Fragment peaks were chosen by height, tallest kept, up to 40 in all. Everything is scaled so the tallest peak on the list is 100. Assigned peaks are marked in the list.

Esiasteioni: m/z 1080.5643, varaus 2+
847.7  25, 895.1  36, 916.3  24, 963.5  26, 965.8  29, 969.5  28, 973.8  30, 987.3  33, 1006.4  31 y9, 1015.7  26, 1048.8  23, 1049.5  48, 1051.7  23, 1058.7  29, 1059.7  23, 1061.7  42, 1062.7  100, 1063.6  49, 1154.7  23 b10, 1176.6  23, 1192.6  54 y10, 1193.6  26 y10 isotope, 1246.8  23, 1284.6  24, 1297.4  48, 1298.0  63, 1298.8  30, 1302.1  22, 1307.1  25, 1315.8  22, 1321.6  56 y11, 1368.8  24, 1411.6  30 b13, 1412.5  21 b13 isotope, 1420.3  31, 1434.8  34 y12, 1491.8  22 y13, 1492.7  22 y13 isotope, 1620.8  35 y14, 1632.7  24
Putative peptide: LLVDVEGLEWDAAWTITTK
Conf.: 0.90
Monoisotopic mass: 2159.1150 Da
Backbone bonds with an ion: 7 of 18
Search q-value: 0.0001

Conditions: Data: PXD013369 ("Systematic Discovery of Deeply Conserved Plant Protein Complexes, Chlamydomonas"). The sample derives from Chlamydomonas reinhardtii. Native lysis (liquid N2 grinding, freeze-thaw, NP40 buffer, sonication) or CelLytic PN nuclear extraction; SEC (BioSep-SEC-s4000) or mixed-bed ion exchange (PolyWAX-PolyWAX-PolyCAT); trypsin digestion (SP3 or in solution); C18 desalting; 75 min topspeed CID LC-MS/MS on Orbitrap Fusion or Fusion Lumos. The sample: run type: fraction series; material: whole cells; fraction: 50. Proteins were digested with trypsin. Fragmentation technique: CID. Expect fragment mass errors of up to 0.5 m/z.